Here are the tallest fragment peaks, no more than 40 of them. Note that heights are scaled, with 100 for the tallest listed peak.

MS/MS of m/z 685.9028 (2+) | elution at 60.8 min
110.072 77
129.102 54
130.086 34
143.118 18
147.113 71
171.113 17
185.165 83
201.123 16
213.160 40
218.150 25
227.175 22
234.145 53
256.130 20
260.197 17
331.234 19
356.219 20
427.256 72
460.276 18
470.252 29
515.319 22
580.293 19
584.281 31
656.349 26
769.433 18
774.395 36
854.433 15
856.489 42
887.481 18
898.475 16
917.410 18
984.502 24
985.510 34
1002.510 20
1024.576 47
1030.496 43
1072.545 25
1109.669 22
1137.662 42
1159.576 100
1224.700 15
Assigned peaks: 129.102 y1-H2O | 130.086 y1-NH3 | 143.118 a2 | 147.113 y1 | 171.113 b2 | 234.145 y2 | 515.319 y5 | 856.489 b8 | 1024.576 b10 | 1109.669 a11 | 1137.662 b11 | 1224.700 b12
Call: AVTSDRILPALSK
Estimated confidence: 90%
Formula: C60H107N17O19
Precursor mass error: -1.4 ppm
Explained intensity: 33%
Bond coverage: 5 of 12
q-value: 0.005
Protein match: Sodium/hydrogen exchanger 1 (Slc9a1, Q61165)
Protein's organism: Mus musculus
Probably co-isolated: VLSSSEISVHWK, charge 2, m/z 686.37; its peaks: 213.160 b2 | 470.252 y3 | 656.349 y5 | 769.433 y6 | 898.475 y7 | 985.510 y8 | 1072.545 y9 | 1159.576 y10

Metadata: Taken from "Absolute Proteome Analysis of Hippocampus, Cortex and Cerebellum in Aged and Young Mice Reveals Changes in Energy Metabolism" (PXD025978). Sample: Mus musculus. Experimental condition: strain: C57BL/10J; extract: SDS lysate, MED FASP LysC and trypsin digest. The digesting enzyme was trypsin. Spectra were acquired by HCD fragmentation; the instrument was Q Exactive HF.